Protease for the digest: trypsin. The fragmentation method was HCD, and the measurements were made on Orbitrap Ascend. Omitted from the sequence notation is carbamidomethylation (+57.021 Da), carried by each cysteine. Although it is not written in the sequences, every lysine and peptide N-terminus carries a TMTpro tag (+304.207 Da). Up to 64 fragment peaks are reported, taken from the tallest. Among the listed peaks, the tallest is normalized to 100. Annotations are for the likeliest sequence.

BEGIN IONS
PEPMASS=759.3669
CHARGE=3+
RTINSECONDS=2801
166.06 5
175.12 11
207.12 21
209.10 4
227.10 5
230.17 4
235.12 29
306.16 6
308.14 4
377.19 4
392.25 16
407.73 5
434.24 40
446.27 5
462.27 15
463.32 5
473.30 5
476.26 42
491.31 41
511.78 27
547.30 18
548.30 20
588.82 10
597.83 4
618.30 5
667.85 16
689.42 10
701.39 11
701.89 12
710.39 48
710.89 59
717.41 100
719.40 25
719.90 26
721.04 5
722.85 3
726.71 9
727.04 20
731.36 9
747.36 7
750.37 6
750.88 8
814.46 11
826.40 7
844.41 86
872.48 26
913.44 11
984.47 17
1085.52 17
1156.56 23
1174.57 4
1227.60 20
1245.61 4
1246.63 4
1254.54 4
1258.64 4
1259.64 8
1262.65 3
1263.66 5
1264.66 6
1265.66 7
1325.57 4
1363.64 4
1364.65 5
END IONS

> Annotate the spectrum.
175.12 y(1) +R | 434.24 y(4) +GTT | 747.36 y(7) +PTD | 844.41 y(8) +P | 1254.54 y(12) | 1325.57 y(13) +A | 392.25 b(1) +S | 491.31 b(2) +V | 717.41 b(4) +PE | 814.46 b(5) +P | 476.26 b(6)^2 +H | 511.78 b(7)^2 +A | 547.30 b(8)^2 +A | 597.83 b(9)^2 +T | 826.40 y(8)-H2O | 913.44 y(9)-H3PO4 | 984.47 y(10)-H3PO4 | 1085.52 y(11)-H3PO4 | 1156.56 y(12)-H3PO4 | 1227.60 y(13)-H3PO4 | 1364.65 y(14)-H3PO4 | 731.36 y(15)-H3PO4^2 | 473.30 b(2)-H2O | 588.82 b(9)-H2O^2 | 667.85 b(11)-H3PO4^2 | 463.32 a(2) | 689.42 a(4) | 726.71 p-H3PO4^3 | 207.12 int(PH-CO) | 209.10 int(HA) | 227.10 int(PE) | 235.12 int(PH) | 306.16 int(PHA) | 377.19 int(PHAA) | 727.04 p-H3PO4^3 iso1

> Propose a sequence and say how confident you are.
* SVPEPHAATAS[+79.9663]PPTDGTTR [99%]